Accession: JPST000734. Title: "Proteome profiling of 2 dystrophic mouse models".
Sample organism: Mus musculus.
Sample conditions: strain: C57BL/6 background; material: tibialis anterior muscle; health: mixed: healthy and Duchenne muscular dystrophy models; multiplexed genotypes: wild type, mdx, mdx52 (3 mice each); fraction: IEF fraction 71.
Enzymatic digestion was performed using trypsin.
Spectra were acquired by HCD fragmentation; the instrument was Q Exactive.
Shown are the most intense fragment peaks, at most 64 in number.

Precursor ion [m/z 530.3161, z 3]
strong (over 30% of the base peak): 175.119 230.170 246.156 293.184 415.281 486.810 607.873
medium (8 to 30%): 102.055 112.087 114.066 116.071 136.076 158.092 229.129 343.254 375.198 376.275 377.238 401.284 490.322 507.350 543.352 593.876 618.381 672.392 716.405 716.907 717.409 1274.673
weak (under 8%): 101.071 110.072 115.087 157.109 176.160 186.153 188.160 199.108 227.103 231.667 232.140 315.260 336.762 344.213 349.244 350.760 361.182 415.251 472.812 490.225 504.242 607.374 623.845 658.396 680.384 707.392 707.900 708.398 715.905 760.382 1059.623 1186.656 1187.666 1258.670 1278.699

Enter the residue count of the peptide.
The peptide has 9 residues.

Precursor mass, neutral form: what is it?
1587.926 Da, found by subtracting 1.00728 from the m/z and multiplying the difference by 3.

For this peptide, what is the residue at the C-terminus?
Arginine, written R.

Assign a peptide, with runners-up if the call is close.
(+229.16)-LK(+229.16)EE(+14.02)LEEAR [90%]

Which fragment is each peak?
- 246.156: y2
- 230.170: tag ion
- 175.119: y1
- 486.810: b4(2+)
- 607.873: b6(2+)
- 415.281: b3(2+)
- 543.352: b5(2+)
- 158.092: y1-NH3
- 672.392: b7(2+)
- 375.198: y3
- 343.254: b1
- 229.129: y2-NH3
- 102.055: immonium E
- 112.087: immonium R-NH3
- 350.760: b2(2+)
- 315.260: a1
- 623.845: y8(2+)
- 760.382: y6
- 504.242: y4
- 157.109: y1-H2O

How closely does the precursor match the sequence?
The calculated value is m/z 530.3152, and the resulting error is +1.7 ppm.